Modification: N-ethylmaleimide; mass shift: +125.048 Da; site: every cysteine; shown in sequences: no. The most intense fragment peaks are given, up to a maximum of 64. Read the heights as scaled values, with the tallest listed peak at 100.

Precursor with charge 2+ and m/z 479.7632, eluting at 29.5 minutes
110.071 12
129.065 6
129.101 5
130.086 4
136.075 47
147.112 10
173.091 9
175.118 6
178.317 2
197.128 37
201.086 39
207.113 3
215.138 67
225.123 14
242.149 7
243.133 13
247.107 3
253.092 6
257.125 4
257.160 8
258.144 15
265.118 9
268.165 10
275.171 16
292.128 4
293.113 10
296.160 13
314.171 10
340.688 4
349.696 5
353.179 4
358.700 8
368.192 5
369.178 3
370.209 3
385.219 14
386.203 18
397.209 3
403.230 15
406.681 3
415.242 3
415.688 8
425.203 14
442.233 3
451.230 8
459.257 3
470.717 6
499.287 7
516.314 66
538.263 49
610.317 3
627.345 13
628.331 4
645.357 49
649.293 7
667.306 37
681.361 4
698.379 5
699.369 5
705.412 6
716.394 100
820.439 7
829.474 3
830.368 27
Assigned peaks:
  147.112 y1+
  275.171 y2+
  403.230 y3+
  516.314 y4+
  645.357 y5+
  716.394 y6+
  358.700 y6++
  829.474 y7+
  415.242 y7++
  243.133 b2+
  314.171 b3+
  129.101 y1-H2O+
  130.086 y1-NH3+
  257.160 y2-H2O+
  258.144 y2-NH3+
  385.219 y3-H2O+
  386.203 y3-NH3+
  499.287 y4-NH3+
  627.345 y5-H2O+
  628.331 y5-NH3+
  698.379 y6-H2O+
  699.369 y6-NH3+
  349.696 y6-H2O++
  225.123 b2-H2O+
  296.160 b3-H2O+
  425.203 b4-H2O+
  215.138 a2+
  173.091 internal-AE-CO
  201.086 internal-AE
  242.149 internal-LQ
  257.125 internal-QQ
  370.209 internal-LQQ
  442.233 internal-AELQ
Plausible peptides:
#1 ELAELQQK (0.99)
Mods: none
Bond coverage: 7 of 7
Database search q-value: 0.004
Observed mass: 957.512 Da
Residues whose order the peaks leave open: none

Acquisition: Species in the dataset: Yarrowia lipolytica and Rhodotorula toruloides. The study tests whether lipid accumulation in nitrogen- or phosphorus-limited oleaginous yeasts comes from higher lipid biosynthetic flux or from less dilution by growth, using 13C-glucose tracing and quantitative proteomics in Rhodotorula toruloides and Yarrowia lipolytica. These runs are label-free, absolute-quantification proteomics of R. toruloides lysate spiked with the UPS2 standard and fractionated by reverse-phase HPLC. The sample: strain: IFO0880; material: cells; method: label-free data-dependent acquisition, Orbitrap Fusion Lumos. Protease: trypsin. Fragmentation was carried out by HCD.